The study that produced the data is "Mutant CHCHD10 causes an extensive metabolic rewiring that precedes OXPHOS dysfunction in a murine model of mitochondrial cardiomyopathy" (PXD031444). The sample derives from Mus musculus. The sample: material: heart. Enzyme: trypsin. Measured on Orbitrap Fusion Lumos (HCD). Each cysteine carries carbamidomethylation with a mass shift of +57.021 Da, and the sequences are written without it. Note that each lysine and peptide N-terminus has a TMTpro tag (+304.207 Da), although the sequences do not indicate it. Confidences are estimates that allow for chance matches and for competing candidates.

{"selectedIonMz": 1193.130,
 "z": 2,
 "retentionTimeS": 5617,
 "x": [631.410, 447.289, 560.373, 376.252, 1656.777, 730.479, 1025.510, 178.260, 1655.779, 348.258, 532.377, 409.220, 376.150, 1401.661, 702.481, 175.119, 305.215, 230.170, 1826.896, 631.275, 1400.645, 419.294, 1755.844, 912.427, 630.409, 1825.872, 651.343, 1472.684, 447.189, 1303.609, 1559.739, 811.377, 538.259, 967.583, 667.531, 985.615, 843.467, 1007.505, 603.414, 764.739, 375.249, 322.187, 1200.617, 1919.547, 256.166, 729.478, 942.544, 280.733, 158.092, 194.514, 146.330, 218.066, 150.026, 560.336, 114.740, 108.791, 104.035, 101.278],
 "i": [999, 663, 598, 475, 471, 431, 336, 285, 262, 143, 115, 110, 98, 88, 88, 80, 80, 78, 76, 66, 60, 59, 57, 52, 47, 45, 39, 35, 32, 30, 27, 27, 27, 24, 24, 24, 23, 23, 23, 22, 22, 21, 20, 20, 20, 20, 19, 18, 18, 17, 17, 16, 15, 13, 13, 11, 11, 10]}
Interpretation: AAIAVPSAPYDITCLESFR
Assignment confidence: high, 99%
Modifications: only the fixed ones
Molecular formula: C101[13C]7H170N24[15N]2O32S
Calculated mass: 2384.2371 Da
Matched intensity: 84%
Observed mass: 2384.245 Da
Order not shown by the fragments: P6-A8, Y10-D11
Interpreted peaks:
| m/z | ion |
|---|---|
| 631.410 | b4 |
| 447.289 | b2 |
| 560.373 | b3 |
| 376.252 | b1 |
| 1656.777 | y14 13C |
| 730.479 | b5 |
| 1025.510 | y8 |
| 1655.779 | y14 |
| 348.258 | a1 |
| 532.377 | a3 |
| 409.220 | y3 |
| 376.150 | PYD internal |
| 702.481 | a5 |
| 175.119 | y1 |
| 305.215 | cleaved tag |
| 631.275 | PSAPYD internal |
| 1400.645 | y11 |
| 419.294 | a2 |
| 912.427 | y7 |
| 1825.872 | y16 |
| 651.343 | y5 |
| 447.189 | APYD internal |
| 1303.609 | y10 |
| 811.377 | y6 |
| 538.259 | y4 |
| 967.583 | b8-H2O |
| 1007.505 | y8-H2O |
| 603.414 | a4 |
| 322.187 | y2 |
| 256.166 | AIA internal |
| 158.092 | y1-NH3 |